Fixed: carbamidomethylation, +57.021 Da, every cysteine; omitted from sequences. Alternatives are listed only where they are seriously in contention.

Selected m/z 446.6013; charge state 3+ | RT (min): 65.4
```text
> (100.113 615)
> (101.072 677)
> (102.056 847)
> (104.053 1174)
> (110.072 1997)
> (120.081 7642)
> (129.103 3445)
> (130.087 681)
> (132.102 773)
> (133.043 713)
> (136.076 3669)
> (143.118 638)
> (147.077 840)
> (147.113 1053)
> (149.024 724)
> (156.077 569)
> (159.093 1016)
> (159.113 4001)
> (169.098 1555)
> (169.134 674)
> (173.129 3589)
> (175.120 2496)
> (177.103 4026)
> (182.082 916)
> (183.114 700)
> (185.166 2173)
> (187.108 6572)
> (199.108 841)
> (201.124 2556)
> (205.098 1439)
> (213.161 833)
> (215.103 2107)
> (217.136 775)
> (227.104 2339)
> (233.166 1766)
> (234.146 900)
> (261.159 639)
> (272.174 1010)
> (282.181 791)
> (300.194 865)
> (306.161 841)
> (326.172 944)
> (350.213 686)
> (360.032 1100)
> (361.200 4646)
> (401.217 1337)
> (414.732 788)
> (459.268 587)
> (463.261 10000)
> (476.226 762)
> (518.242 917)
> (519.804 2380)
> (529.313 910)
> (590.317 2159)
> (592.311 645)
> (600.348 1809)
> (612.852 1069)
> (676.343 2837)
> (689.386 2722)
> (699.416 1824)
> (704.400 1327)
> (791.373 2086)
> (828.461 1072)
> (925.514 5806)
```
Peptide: ISVLPEVAKPER 0.99
Modifications: none; Calculated mass: 1336.7715 Da; Precursor mass error: +7.9 ppm; Measured neutral mass: 1336.782 Da
Labelled peaks:
102.056	imm. E
173.129	a2
175.120	y1
183.114	b2-H2O
201.124	b2
282.181	b3-H2O
300.194	b3
326.172	PEV internal
350.213	y6++
401.217	y3
414.732	y7++
463.261	y8++
519.804	y9++
529.313	y4
600.348	y5
612.852	y11++
699.416	y6
828.461	y7
925.514	y8

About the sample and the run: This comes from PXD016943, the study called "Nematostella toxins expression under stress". The sample was obtained from Nematostella vectensis. Experimental condition: material: whole polyps (3 females pooled); strain: North Carolina population; treatment: control (20 °C, normal conditions). Proteins were digested with trypsin. Which instrument and fragmentation? Q Exactive and HCD.